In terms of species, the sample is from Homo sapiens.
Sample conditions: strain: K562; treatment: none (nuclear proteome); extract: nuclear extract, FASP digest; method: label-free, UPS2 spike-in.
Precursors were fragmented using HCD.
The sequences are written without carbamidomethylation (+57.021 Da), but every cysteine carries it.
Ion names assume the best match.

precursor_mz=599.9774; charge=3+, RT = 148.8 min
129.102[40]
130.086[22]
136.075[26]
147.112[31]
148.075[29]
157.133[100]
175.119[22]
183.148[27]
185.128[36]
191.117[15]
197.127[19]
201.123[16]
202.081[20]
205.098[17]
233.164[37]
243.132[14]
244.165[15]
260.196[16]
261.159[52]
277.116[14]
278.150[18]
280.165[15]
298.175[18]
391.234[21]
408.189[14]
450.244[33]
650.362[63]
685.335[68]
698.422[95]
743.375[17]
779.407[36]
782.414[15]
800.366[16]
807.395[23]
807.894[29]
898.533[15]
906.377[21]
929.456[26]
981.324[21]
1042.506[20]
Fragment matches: 147.11 y1+, 278.15 y2+, 685.34 y5+, 800.37 y6+, 1042.51 y8+, 807.40 y13++, 185.13 b2+, 129.10 y1-H2O+, 130.09 y1-NH3+, 408.19 y3-NH3+, 157.13 a2+, 136.08 immonium Y, 807.89 y13++ iso1
Leading candidate: ALETIDINKDPYFMK, highly likely
Calculated mass: 1796.9019 Da | Precursor error: +4.7 ppm | Share of listed intensity explained: 38% | Bonds covered: 6 of 14 | Organism: Homo sapiens | Neutral mass: 1796.910 Da | Order taken from the database: A1-L2, E3-I7, N8-K9, P11-F13